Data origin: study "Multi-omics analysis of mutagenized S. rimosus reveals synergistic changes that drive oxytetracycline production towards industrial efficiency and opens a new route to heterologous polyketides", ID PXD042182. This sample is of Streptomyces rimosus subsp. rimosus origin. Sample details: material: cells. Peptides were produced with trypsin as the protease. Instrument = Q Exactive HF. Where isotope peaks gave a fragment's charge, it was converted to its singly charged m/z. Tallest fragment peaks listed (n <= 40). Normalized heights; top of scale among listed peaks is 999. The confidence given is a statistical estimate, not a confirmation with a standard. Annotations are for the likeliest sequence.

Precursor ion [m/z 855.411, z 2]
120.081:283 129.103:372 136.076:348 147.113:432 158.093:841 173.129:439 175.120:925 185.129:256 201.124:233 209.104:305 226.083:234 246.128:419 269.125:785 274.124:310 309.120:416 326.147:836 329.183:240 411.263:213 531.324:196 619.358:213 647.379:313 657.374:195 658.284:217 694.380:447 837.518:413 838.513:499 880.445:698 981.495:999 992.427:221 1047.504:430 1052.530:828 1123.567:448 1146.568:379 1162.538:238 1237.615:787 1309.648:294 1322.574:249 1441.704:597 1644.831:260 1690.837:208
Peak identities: 147.113 y1+ +K; 694.380 y6+; 880.445 y8+ +GE; 981.495 y9+ +T; 1052.530 y10+ +A; 1123.567 y11+ +A; 1237.615 y12+ +N; 1441.704 y14+ +GF; 269.125 b2+ +(+26)-NQ; 326.147 b3+ +G; 129.103 y1-H2O+; 309.120 b3-NH3+; 120.081 immonium F; 136.076 immonium Y
Call: (+26)-NQGFNAATGEYGDLVK (80%)
Measured neutral mass: 1708.807 Da